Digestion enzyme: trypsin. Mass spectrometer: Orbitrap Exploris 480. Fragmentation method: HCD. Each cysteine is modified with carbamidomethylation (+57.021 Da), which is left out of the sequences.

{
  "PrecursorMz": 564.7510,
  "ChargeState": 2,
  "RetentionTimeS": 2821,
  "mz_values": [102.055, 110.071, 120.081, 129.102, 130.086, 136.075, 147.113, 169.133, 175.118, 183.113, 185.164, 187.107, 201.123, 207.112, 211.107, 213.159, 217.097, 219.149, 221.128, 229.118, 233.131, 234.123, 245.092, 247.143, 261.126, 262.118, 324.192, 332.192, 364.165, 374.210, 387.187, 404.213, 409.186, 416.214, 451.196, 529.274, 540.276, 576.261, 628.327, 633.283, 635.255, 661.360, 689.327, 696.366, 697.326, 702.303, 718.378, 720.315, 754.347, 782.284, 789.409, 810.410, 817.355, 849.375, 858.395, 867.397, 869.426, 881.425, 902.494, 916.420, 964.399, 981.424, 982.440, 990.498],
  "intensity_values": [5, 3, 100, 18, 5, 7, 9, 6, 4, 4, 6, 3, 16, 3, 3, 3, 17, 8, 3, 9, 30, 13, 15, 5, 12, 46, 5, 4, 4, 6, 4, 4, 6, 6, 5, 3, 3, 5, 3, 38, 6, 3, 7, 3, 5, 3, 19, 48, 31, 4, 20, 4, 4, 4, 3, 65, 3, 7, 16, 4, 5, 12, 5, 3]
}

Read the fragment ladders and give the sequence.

Precursor m/z 564.7510, charge 2+, neutral mass 1127.487 Da.

y ions read from the C-terminal end; the starting point is water plus a proton (19.018):
y1 147.113: +128.095 = K
y3 404.213: +257.100 = tentatively A + W, or C(+57.02) + P, or E + Q, order unknown
y5 576.261: +172.048 = tentatively D + G, order unknown
y6 633.283: +57.022 = G
y7 720.315: +87.032 = S
y9 981.424: +261.109 = tentatively F + N, order unknown
Whole peptide (MH+) minus the last y ion: 147.07 = F

b series, N-terminal residue first, counted from a proton (1.007):
b2 262.118: +261.111 = tentatively F + N, order unknown
b3 409.186: +147.068 = F

The complement of y 981.424 lies 114.04 from b 262.118: N

Together the steps give FNFSG<172.048><257.100>K, with each open stretch written as its mass.

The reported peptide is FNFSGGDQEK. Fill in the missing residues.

GD accounts for the 172.048 gap (calc. 172.048).
QE accounts for the 257.100 gap (calc. 257.101).
Total: 1127.488 Da calculated, 1127.487 Da from the precursor.

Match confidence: very strong, 99%
Annotated peaks:
  147.113 y1
  404.213 y3
  576.261 y5
  633.283 y6
  720.315 y7
  981.424 y9
  262.118 b2
  409.186 b3
  129.102 y1-18
  130.086 y1-17
  387.187 y3-17
  702.303 y7-18
  849.375 y8-18
  964.399 y9-17
  245.092 b2-17
  234.123 a2
  102.055 imm. E
  120.081 imm. F